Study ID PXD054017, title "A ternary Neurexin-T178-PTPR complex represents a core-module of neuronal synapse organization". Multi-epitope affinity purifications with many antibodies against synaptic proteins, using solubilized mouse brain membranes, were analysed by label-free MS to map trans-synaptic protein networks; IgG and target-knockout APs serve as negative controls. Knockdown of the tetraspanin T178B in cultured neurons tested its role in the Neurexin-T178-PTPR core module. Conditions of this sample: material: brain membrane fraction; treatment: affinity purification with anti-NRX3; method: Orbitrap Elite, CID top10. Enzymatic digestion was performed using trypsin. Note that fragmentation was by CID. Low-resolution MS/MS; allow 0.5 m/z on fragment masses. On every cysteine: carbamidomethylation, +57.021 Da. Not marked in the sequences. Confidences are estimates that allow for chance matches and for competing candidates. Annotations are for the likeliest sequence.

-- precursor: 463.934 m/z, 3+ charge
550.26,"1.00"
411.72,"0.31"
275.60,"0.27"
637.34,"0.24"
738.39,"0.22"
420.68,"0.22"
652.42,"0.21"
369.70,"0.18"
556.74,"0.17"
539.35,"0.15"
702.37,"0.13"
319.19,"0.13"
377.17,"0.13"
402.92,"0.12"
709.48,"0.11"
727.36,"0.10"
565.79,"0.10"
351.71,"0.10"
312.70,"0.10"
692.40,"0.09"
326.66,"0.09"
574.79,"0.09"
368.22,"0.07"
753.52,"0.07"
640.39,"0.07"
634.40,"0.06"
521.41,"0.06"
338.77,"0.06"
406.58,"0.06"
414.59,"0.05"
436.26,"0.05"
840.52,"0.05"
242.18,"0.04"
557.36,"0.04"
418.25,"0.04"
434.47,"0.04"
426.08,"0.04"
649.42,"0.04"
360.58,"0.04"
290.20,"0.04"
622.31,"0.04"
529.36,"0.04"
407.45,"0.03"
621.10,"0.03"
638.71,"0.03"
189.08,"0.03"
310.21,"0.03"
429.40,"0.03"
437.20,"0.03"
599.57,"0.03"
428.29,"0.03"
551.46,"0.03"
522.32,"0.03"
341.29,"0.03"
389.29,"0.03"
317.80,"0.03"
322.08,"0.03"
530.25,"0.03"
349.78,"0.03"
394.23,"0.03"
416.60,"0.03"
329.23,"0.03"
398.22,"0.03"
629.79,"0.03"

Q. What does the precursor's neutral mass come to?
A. Taking the proton mass 1.00728 off the m/z and then multiplying by 3 gives 1388.780 Da.

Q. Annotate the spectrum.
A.
550.26,y4
275.60,y4^2
637.34,y5
319.19,y5^2
738.39,y6
369.70,y6^2
574.79,y10^2
242.18,b2
329.23,b3
539.35,b5
652.42,b6
326.66,b6^2
753.52,b7
377.17,b7^2
840.52,b8
420.68,b8^2
436.26,y3-NH3
565.79,y10-H2O^2
634.40,b6-H2O
411.72,b8-H2O^2
551.46,y4+i

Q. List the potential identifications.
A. LKSPLITSPMFR
Confidence: 0.99
Close rivals: none found

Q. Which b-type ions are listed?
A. b2, b3, b5, b6, b7 and b8.

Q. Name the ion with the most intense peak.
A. The peak at m/z 550.26 comes from y4, that is, the last 4 residues (PMFR), charge 1+.

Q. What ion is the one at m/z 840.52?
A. The peak at m/z 840.52 is assigned to b8, which represents the first 8 residues (LKSPLITS), charge 1+.